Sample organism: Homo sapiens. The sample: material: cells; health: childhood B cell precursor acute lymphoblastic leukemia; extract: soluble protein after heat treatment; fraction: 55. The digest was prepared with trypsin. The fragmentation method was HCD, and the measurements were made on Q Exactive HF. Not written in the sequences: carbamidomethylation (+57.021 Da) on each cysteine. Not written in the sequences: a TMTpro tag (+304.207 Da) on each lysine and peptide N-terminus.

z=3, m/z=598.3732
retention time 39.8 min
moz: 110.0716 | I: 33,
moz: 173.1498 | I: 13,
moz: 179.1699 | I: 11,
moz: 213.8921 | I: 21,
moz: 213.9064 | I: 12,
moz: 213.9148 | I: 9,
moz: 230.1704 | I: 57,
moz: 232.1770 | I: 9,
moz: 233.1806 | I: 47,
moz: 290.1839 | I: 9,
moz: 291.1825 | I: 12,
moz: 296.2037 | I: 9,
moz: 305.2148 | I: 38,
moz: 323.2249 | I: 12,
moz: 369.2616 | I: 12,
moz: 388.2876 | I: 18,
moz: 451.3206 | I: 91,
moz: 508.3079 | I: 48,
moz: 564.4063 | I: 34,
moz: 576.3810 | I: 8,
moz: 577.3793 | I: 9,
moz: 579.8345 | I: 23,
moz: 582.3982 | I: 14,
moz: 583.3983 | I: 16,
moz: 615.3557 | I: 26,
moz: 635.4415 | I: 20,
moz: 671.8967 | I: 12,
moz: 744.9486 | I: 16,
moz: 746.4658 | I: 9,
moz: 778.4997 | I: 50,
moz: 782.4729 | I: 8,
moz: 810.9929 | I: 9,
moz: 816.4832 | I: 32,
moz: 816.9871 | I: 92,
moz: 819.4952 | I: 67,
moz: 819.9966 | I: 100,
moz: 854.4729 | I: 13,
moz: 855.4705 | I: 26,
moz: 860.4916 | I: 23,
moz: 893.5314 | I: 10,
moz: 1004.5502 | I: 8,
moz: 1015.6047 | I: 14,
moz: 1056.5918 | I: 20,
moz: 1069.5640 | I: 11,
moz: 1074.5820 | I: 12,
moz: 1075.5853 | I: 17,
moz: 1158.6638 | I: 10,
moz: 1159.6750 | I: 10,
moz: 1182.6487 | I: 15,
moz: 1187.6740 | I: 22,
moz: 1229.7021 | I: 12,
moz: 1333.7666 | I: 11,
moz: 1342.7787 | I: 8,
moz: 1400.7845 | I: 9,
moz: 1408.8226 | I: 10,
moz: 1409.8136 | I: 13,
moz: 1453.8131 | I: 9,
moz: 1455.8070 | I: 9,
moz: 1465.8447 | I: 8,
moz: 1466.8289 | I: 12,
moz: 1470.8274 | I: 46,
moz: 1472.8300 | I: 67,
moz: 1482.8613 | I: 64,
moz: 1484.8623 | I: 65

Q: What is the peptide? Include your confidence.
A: KYDE(+14.02)AIK (0.90)

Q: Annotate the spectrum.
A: whole tag 305.2148; b1++ 369.2616; y1 451.3206; b3++ 508.3079; y2 564.4063; b4++ 579.8345; b5++ 615.3557; y3 635.4415; b6++ 671.8967; y4 778.4997; y5 893.5314; b3 1015.6047; y6 1056.5918; b4 1158.6638; b4 iso1 1159.6750; b5 1229.7021; b6 1342.7787

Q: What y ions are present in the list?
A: y1, y2, y3, y4, y5 and y6.